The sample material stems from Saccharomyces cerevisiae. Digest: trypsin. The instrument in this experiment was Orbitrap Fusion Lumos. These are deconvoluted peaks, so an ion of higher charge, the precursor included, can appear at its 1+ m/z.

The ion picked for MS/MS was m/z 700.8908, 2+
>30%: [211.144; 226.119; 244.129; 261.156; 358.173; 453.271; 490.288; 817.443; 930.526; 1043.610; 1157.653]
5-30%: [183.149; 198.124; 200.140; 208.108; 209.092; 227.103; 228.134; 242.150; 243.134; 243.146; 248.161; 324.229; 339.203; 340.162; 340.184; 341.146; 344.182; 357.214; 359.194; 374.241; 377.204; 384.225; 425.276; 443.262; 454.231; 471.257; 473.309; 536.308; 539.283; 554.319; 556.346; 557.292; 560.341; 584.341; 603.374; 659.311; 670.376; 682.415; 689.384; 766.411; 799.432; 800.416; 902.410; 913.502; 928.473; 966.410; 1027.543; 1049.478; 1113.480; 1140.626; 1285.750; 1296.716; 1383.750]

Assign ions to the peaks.
261.156 y2, 374.241 y3, 473.309 y4, 560.341 y5, 689.384 y6, 817.443 y7, 930.526 y8, 1043.610 y9, 1157.653 y10, 1285.750 y11, 244.129 b2, 358.173 b3, 471.257 b4, 584.341 b5, 928.473 b8, 1027.543 b9, 1140.626 b10, 243.146 y2-H2O, 357.214 y3-NH3, 799.432 y7-H2O, 800.416 y7-NH3, 913.502 y8-NH3, 226.119 b2-H2O, 227.103 b2-NH3, 340.162 b3-H2O, 341.146 b3-NH3, 454.231 b4-NH3, 443.262 a4, 556.346 a5, 200.140 NI-CO internal, 228.134 NI internal, 242.150 LQ internal

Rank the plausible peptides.
DKNILQESVLNK
Posterior probability: 0.99

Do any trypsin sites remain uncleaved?
Missed sites: 1, after K2.

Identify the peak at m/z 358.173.
m/z 358.173 is due to b3, that is, the first 3 residues (DKN), charge 1+.

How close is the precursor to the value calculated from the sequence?
Theoretical m/z = 700.8908, thus error = 0.0 ppm.

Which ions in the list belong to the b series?
b2, b3, b4, b5, b8, b9 and b10.